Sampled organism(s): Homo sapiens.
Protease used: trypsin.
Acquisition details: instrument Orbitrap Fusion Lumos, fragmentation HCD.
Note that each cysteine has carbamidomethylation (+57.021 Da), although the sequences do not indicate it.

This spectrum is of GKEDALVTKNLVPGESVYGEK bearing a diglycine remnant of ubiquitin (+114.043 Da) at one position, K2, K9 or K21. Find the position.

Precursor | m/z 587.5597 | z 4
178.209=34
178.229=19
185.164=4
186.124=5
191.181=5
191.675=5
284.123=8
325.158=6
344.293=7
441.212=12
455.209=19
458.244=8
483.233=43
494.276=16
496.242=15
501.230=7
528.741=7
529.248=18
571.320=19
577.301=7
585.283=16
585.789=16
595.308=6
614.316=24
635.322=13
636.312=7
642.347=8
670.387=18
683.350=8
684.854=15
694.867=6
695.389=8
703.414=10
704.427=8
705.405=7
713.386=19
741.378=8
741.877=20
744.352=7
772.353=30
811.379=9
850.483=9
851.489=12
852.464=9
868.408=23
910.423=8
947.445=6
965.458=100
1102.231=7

With the modification on K9 there is a fit to b5 at 501.230, b6 at 614.316 and b7 at 713.386; with it on K2 there is not. Compatible with y9++ at 483.233, y8 at 868.408 and y9 at 965.458: K9. Not compatible: K21. site: K9 | peptide: GKEDALVTK[GG]NLVPGESVYGEK.

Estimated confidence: firm, 99%
Annotation: y4 496.242; y5 595.308; y7 811.379; y8 868.408; y9 965.458; y9++ 483.233; b2 186.124; b5 501.230; b6 614.316; b7 713.386; b11++ 642.347; y5-H2O 577.301; y9-H2O 947.445; int. PGE 284.123; int. TK[GG]NL 571.320